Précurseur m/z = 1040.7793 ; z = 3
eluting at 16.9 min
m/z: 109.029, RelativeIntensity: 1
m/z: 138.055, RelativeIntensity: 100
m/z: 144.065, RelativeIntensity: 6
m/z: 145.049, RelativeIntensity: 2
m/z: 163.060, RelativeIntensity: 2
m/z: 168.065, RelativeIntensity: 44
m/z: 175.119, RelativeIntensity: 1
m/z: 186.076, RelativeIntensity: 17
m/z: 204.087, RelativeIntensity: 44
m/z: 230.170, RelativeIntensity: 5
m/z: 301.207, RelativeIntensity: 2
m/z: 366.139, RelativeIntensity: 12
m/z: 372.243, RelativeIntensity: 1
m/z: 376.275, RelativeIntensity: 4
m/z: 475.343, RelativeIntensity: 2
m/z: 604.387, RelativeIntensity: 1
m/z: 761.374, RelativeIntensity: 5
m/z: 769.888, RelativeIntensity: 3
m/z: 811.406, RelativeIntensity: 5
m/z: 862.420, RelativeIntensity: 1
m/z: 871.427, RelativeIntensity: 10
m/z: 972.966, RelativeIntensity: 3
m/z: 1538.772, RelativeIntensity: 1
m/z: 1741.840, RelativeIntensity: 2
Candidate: (tmt)-AAN(HexNAc3Hex6)C(cam)C(cam)EEVK(tmt)
How sure: 90%
PTMs: a TMT 6/10/11-plex tag on the N-terminus, an N-glycan of composition HexNAc3Hex6 on N3, carbamidomethylation on C4, carbamidomethylation on C5 and a TMT 6/10/11-plex tag on K9
Formula: C117[13C]8H208N18[15N]2O66S2
Monoisotopic mass: 3119.3185 Da
Share of listed intensity explained: 94%
Backbone bonds with an ion: 5 of 8
Neutral mass: 3119.316 Da
Matched peaks: 376.275 [y1] | 475.343 [y2] | 604.387 [y3] | 301.207 [b1] | 372.243 [b2] | 138.055 [HexNAc fragment oxonium] | 144.065 [HexNAc fragment oxonium] | 168.065 [HexNAc-2H2O oxonium] | 186.076 [HexNAc-H2O oxonium] | 204.087 [HexNAc oxonium] | 366.139 [HexHexNAc oxonium] | 769.888 [Y0++] | 871.427 [Y1++] | 972.966 [Y2++] | 1538.772 [Y0] | 1741.840 [Y1] | 230.170 [cleaved tag]

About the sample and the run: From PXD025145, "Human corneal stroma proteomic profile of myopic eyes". The material is from Homo sapiens. The sample: run type: fraction series; material: corneal stroma tissue (surgical lenticule); clinical group: myopia; tmt channels: low myopia (3 pools) and high myopia (3 pools); fraction: fraction 2. The protease here was trypsin. Precursors were fragmented using HCD; instrument: Q Exactive.